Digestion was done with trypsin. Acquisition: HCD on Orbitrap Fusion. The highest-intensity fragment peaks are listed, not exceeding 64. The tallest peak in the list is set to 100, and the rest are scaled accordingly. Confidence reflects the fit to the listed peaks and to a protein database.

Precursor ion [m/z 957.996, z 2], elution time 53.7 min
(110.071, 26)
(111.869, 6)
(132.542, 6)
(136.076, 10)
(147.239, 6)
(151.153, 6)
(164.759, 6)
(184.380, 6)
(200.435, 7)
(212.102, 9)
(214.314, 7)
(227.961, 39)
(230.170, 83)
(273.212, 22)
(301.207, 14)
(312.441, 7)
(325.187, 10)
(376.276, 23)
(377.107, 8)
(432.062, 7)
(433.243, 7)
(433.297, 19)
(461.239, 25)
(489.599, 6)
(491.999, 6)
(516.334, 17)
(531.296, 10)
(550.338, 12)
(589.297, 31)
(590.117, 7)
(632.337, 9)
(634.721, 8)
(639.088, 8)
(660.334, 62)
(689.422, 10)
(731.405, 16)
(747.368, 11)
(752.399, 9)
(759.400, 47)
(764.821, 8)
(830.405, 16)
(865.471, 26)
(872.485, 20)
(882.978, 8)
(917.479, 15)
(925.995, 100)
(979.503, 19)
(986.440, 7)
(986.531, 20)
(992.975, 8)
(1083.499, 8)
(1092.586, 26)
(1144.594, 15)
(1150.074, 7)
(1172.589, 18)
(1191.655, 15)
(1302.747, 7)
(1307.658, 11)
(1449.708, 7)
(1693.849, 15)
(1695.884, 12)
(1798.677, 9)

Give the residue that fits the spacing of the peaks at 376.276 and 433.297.
Here the gap is 57.021, a match for glycine (G) with its residue mass of 57.021.

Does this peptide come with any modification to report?
Yes, as follows: a TMT 6/10/11-plex tag on the N-terminus, carbamidomethylation on C2, oxidation on M11 and a TMT 6/10/11-plex tag on K13.

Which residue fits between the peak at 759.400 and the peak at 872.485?
Between the peaks lies a gap of 113.085, matching leucine or isoleucine (L/I), for which the residue mass is 113.084.

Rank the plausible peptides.
(tmt)-AC(cam)QAVLNGEYM(ox)GK(tmt) (99%)

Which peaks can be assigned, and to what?
136.08 -> Imm-Y; 230.17 -> whole tag; 273.21 -> a1; 301.21 -> b1; 376.28 -> y1; 433.24 -> a2; 433.30 -> y2; 461.24 -> b2; 516.33 -> y3-CH4SO; 589.30 -> b3; 632.34 -> a4; 660.33 -> b4; 731.41 -> a5; 759.40 -> b5; 872.49 -> b6; 926.00 -> prec-CH4SO 2+; 979.50 -> y7-CH4SO; 986.53 -> b7; 1092.59 -> y8-CH4SO; 1144.59 -> a9; 1172.59 -> b9; 1191.66 -> y9-CH4SO